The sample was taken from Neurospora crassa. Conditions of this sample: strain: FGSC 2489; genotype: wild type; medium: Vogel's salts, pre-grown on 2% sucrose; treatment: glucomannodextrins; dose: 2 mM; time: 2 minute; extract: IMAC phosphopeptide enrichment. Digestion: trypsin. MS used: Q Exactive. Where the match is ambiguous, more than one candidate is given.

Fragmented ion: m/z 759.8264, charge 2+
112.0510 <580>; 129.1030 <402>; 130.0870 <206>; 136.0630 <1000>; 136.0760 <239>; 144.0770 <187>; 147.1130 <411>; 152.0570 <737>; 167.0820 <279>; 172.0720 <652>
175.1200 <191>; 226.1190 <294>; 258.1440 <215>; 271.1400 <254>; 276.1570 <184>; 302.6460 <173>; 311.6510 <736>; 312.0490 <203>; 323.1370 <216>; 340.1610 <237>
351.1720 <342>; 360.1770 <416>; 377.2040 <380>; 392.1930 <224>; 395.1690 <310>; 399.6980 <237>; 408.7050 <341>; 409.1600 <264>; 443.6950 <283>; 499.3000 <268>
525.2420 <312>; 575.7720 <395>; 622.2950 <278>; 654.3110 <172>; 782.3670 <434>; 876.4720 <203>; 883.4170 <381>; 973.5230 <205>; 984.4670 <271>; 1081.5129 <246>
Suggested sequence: NGVS[+79.9663]PTTGANYTEK - near certain, 99%
Modified residues: phosphorylation on S4; Molecular formula: C60H96N17O27P; Precursor error: -1.1 ppm; Share of listed intensity explained: 43%; Bond coverage: 10 of 13; Organism: Neurospora crassa; Precursor neutral mass: 1517.638 Da; Order taken from the database: N1-G2, G8-A9, N10-Y11
Matched peaks:
- y1-H2O, 129.1030
- y1-NH3, 130.0870
- imm. Y, 136.0760
- a2, 144.0770
- y1, 147.1130
- b2, 172.0720
- y2-H2O, 258.1440
- b3, 271.1400
- y2, 276.1570
- b4-H3PO4, 340.1610
- y3-NH3, 360.1770
- y3, 377.2040
- y11-H3PO4(2+), 575.7720
- y5, 654.3110
- y7, 782.3670
- y8, 883.4170
- y9, 984.4670
- y10, 1081.5129